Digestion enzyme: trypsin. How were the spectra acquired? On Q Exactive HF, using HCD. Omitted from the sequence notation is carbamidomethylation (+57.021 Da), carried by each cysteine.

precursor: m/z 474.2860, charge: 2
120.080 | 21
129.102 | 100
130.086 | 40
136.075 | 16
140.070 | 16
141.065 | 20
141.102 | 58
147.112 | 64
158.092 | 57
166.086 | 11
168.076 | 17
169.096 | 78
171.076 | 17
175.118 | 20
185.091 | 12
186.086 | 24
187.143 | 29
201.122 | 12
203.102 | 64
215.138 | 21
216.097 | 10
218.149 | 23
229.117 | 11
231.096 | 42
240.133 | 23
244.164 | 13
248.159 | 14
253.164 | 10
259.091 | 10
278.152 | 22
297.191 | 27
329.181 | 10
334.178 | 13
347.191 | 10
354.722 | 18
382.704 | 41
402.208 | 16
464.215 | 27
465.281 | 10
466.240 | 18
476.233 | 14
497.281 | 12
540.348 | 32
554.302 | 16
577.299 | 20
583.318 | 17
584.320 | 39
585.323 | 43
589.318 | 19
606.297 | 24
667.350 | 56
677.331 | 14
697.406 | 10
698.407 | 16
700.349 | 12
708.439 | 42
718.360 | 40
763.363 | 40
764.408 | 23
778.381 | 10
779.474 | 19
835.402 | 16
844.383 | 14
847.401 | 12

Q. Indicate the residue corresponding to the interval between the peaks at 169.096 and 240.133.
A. Between the peaks lies a gap of 71.037, matching alanine (A), for which the residue mass is 71.037.

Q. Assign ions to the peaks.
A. 147.112: y1, 244.164: y2, 540.348: y5, 708.439: y7, 354.722: y7++, 779.474: y8, 169.096: b2, 240.133: b3, 129.102: y1-H2O, 130.086: y1-NH3, 141.102: a2, 465.281: prec-H2O++, 297.191: int(PAK)

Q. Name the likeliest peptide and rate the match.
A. APAPAPAKPK [98%]

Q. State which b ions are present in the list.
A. b2 and b3.

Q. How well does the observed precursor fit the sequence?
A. Referenced to the computed m/z of 474.2873, the error is -2.7 ppm.

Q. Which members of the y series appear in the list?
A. y1, y2, y5, y7 and y8.